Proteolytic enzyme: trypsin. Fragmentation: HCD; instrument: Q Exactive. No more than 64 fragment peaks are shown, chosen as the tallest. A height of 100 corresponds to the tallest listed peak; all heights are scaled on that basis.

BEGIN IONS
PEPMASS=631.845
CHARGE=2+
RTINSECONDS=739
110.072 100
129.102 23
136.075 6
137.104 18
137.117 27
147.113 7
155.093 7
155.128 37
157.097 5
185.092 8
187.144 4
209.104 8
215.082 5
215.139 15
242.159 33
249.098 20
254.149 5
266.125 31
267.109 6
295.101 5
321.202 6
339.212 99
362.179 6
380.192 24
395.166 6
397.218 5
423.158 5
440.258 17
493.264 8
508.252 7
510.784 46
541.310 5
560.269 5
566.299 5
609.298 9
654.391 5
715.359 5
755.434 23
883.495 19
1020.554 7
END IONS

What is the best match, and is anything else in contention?
IEHQTITTPSK[+8.0142]
Posterior probability: 99%

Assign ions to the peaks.
110.072 is immonium H; 137.117 is y1-H2O; 155.128 is y1; 157.097 is PS-CO internal; 185.092 is PS internal; 215.139 is a2; 242.159 is y2; 249.098 is EH-H2O internal; 266.125 is HQ internal; 267.109 is EH internal; 321.202 is y3-H2O; 339.212 is y3; 362.179 is b3-H2O; 380.192 is b3; 395.166 is EHQ internal; 440.258 is y4; 508.252 is b4; 510.784 is y9^2; 541.310 is y5; 566.299 is y10-H2O^2; 609.298 is b5; 654.391 is y6; 755.434 is y7; 883.495 is y8; 1020.554 is y9

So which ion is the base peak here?
That's immonium H at m/z 110.072, in other words the immonium ion of histidine.

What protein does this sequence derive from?
Replication factor C subunit 3 (RFC3, P40938), residues 69 to 79.

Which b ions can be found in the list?
b3, b4 and b5.